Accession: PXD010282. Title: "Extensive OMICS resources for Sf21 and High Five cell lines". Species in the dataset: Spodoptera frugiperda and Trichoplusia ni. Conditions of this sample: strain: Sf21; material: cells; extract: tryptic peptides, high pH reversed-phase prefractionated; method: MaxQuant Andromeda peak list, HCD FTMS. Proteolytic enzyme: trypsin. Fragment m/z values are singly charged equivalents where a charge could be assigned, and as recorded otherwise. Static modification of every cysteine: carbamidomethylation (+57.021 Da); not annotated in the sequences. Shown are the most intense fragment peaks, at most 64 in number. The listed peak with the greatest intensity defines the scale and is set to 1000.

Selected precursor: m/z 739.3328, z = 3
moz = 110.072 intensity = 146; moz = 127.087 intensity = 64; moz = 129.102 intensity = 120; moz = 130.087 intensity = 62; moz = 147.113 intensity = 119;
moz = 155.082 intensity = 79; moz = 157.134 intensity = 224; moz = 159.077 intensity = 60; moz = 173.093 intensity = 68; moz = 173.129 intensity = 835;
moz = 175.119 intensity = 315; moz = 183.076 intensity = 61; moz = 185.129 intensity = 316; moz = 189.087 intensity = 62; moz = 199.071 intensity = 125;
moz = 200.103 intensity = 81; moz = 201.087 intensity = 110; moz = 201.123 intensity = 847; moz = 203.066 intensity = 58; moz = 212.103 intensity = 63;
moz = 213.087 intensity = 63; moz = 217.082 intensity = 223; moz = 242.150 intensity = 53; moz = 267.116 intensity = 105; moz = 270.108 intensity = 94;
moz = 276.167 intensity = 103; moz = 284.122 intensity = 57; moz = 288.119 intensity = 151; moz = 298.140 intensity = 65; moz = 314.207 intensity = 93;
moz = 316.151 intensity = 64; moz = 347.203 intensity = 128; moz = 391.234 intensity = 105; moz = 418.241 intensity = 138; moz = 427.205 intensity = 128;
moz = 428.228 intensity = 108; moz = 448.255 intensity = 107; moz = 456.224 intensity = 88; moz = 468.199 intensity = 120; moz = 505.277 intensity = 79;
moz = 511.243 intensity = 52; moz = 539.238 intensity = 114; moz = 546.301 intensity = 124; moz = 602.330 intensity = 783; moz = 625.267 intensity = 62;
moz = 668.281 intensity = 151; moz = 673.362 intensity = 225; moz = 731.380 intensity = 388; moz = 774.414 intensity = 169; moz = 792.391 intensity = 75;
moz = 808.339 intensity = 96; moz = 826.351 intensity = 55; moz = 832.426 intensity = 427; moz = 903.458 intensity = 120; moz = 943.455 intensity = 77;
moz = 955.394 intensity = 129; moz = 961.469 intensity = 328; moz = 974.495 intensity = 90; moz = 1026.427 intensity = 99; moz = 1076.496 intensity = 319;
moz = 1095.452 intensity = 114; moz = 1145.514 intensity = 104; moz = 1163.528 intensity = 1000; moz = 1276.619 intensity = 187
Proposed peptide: AMQHAEASEASEAETAPGGPFK
Confidence: 98%
Molecular formula: C93H142N26O35S | Calculated monoisotopic mass: 2214.9852 Da | Matched intensity: 31% | Cleavages seen: 15 of 21 | Precursor neutral mass: 2214.977 Da
Peak identities:
y1: 147.113
y3: 391.234
y4: 448.255
y5: 505.277
y6: 602.330
y7: 673.362
y8: 774.414
y9: 903.458
y10: 974.495
b4: 468.199
b5: 539.238
b6: 668.281
b8: 826.351
b9: 955.394
b10: 1026.427
y1-H2O: 129.102
y1-NH3: 130.087
b8-H2O: 808.339
b11-H2O: 1095.452
a5: 511.243
int. PGG: 212.103
int. EAS-H2O: 270.108
int. EAS: 288.119
int. PGGPF: 456.224
immonium H: 110.072